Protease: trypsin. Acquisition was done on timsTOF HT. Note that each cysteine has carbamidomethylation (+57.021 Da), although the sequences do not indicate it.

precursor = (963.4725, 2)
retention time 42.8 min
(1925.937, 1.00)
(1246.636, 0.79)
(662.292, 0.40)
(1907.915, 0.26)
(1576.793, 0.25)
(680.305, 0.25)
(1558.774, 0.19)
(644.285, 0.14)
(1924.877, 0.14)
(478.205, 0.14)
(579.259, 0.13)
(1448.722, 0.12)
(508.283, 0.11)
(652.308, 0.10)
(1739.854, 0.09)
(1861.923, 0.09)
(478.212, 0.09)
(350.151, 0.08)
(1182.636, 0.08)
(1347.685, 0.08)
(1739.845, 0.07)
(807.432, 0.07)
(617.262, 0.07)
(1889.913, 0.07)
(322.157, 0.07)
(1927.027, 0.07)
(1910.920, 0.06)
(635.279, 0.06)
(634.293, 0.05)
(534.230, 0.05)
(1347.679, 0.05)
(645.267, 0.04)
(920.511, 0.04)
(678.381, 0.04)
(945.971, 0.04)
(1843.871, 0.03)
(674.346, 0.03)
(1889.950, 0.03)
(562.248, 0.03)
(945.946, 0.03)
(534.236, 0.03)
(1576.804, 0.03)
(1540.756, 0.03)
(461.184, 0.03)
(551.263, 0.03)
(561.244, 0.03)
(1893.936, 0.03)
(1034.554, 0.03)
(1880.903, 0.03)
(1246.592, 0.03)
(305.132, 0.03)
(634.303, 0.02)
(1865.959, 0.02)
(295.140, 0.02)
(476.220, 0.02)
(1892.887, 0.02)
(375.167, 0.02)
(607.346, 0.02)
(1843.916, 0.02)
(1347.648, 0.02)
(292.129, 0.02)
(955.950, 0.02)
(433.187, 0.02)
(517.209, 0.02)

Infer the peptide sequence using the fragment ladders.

Precursor m/z = 963.4725, charge = 2+, neutral mass = 1924.930 Da.

y ladder (C-terminus first), start = water + proton (19.018):
y(n) 508.283: +489.265 = an unassigned stretch
y(n) 607.346: +99.063 = V
y(n) 678.381: +71.035 = A
y(n) 807.432: +129.051 = E
y(n) 920.511: +113.079 = L/I
y(n) 1034.554: +114.043 = N
y(n) 1246.636: +212.082 = a gap (could be D + P, in either order)
y(n) 1347.685: +101.049 = T
y(n) 1448.722: +101.037 = T
y(n) 1576.793: +128.071 = Q
y(n) 1739.854: +163.061 = Y
Final y -> MH+: 186.08 = W

Reading from the N-terminal end, the b series starts at a proton (1.007):
b2 350.151: +349.144 = a gap (could be W + Y, in either order)
b3 478.205: +128.054 = Q
b4 579.259: +101.054 = T
b5 680.305: +101.046 = T

Putting the steps together: WYQTT[212.082]NLEAV[489.265]. This is not a full sequence. L = Leu or Ile.

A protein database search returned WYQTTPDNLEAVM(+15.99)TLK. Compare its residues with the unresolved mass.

212.082: PD, 212.080 by calculation
489.265: M(+15.99)TLK, 489.262 by calculation
Whole peptide: calculated 1924.924 Da, measured 1924.930.

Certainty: very strong, 99%
What each peak is:
mz,ion
292.129,int YQ
322.157,a2
350.151,b2
461.184,b3-NH3
478.205,b3
508.283,y4
551.263,a4
561.244,b4-H2O
579.259,b4
607.346,y5
652.308,a5
662.292,b5-H2O
674.346,y12^2
678.381,y6
680.305,b5
807.432,y7
920.511,y8
1034.554,y9
1182.636,y11-CH4SO
1246.636,y11
1347.685,y12
1448.722,y13
1558.774,y14-H2O
1576.793,y14
1739.854,y15
1925.937,precursor